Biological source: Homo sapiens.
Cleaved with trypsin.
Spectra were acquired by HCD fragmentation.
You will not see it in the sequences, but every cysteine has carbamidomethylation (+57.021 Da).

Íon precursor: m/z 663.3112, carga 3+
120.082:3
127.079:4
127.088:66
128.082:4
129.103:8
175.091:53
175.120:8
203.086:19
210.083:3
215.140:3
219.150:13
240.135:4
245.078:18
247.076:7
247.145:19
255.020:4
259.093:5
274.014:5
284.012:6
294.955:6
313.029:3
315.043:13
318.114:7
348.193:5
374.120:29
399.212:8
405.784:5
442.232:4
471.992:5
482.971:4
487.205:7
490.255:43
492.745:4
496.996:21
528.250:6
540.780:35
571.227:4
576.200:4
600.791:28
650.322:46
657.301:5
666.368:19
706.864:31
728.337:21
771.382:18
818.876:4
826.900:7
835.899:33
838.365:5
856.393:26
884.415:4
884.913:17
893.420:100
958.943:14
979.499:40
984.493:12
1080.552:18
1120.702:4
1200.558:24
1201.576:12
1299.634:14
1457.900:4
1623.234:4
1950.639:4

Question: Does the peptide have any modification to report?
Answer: Nope.

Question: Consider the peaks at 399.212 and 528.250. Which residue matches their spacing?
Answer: Difference 129.038, in line with glutamate (E) (residue mass 129.043).

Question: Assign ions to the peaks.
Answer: 893.420 y15^2 | 175.091 a2 | 650.322 y11^2 | 835.899 y14^2 | 706.864 y12^2 | 374.120 internal-DEE | 600.791 y10^2 | 856.393 y7 | 1200.558 y10 | 728.337 y6 | 203.086 b2 | 245.078 internal-DE | 771.382 y13^2 | 884.913 y15-17^2 | 1299.634 y11 | 958.943 y16^2 | 984.493 y8 | 399.212 y3 | 175.120 y1 | 247.076 internal-MD | 826.900 y14-18^2 | 487.205 internal-DEEI | 318.114 b3 | 528.250 y4 | 657.301 y5 | 259.093 internal-EE | 576.200 b5 | 492.745 y8^2 | 884.415 y15-18^2

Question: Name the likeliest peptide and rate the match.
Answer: AMDEEIVSEKQAEESHR [confident]